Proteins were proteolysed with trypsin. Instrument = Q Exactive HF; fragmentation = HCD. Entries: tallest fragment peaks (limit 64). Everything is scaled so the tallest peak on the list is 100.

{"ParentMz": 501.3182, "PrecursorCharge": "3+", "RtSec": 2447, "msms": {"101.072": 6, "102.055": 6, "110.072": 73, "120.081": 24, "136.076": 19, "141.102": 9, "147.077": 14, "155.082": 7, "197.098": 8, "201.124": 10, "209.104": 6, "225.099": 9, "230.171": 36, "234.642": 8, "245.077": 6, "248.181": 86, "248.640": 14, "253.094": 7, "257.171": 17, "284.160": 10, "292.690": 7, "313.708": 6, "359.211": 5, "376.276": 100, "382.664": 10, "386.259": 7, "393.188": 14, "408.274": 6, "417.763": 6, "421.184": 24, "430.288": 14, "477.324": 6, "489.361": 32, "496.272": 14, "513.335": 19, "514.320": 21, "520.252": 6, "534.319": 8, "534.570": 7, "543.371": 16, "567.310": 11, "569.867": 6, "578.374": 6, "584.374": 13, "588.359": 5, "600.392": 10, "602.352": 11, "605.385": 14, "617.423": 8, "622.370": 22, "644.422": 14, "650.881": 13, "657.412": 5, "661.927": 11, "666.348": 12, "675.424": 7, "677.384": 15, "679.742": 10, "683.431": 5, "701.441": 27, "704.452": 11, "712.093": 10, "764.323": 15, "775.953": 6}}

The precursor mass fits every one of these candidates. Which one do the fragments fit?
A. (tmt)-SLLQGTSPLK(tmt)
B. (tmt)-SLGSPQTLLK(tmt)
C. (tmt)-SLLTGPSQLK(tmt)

C fits best. Matched b and y ions stand at 4 for A, 3 for B and 8 for C.

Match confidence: near certain
Fragment assignments: 376.276 y1 +K(tmt); 489.361 y2 +L; 617.423 y3 +Q; 704.452 y4 +S; 430.288 b2 +(tmt)-SL; 543.371 b3 +L; 644.422 b4 +T; 701.441 b5 +G; 600.392 y3-NH3; 584.374 y9-H2O(2+); 683.431 b5-H2O; 101.072 immonium Q; 230.171 intact tag